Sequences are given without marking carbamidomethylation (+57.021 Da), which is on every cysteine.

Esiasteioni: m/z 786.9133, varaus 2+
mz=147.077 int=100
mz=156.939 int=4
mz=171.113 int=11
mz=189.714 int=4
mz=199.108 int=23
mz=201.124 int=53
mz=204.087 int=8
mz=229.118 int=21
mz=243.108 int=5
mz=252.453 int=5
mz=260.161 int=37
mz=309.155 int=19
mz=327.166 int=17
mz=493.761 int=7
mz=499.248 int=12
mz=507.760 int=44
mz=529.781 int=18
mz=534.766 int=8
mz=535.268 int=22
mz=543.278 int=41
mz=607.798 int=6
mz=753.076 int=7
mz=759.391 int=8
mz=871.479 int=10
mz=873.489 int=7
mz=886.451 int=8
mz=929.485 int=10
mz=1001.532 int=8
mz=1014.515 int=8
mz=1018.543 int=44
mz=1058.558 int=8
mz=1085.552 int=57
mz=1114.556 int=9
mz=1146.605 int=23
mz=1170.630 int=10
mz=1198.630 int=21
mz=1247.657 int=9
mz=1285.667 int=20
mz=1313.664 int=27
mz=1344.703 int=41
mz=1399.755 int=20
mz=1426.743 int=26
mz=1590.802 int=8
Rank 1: VEPTQFARANQAIQ
Match confidence: firm
Modified residues: none | Theoretical neutral mass: 1571.8056 Da | Share of listed intensity explained: 59% | Backbone bonds with an ion: 9 of 13 | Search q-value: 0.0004 | Precursor neutral mass: 1571.812 Da
Fragment ions:
mz=147.077 int=100 <y1>
mz=156.939 int=4 <?>
mz=171.113 int=11 <internal PT-CO>
mz=189.714 int=4 <?>
mz=199.108 int=23 <internal PT>
mz=201.124 int=53 <a2>
mz=204.087 int=8 <?>
mz=229.118 int=21 <b2>
mz=243.108 int=5 <internal NQ>
mz=252.453 int=5 <?>
mz=260.161 int=37 <y2>
mz=309.155 int=19 <internal PTQ-H2O>
mz=327.166 int=17 <internal PTQ>
mz=493.761 int=7 <?>
mz=499.248 int=12 <?>
mz=507.760 int=44 <?>
mz=529.781 int=18 <?>
mz=534.766 int=8 <?>
mz=535.268 int=22 <?>
mz=543.278 int=41 <?>
mz=607.798 int=6 <?>
mz=753.076 int=7 <?>
mz=759.391 int=8 <?>
mz=871.479 int=10 <y8>
mz=873.489 int=7 <?>
mz=886.451 int=8 <?>
mz=929.485 int=10 <b8>
mz=1001.532 int=8 <?>
mz=1014.515 int=8 <?>
mz=1018.543 int=44 <y9>
mz=1058.558 int=8 <?>
mz=1085.552 int=57 <?>
mz=1114.556 int=9 <b10>
mz=1146.605 int=23 <y10>
mz=1170.630 int=10 <?>
mz=1198.630 int=21 <?>
mz=1247.657 int=9 <y11>
mz=1285.667 int=20 <a12>
mz=1313.664 int=27 <b12>
mz=1344.703 int=41 <y12>
mz=1399.755 int=20 <?>
mz=1426.743 int=26 <b13>
mz=1590.802 int=8 <?>

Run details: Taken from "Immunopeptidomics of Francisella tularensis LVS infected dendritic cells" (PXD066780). Prep note: protease digestion skipped. Instrument for these spectra: Q Exactive.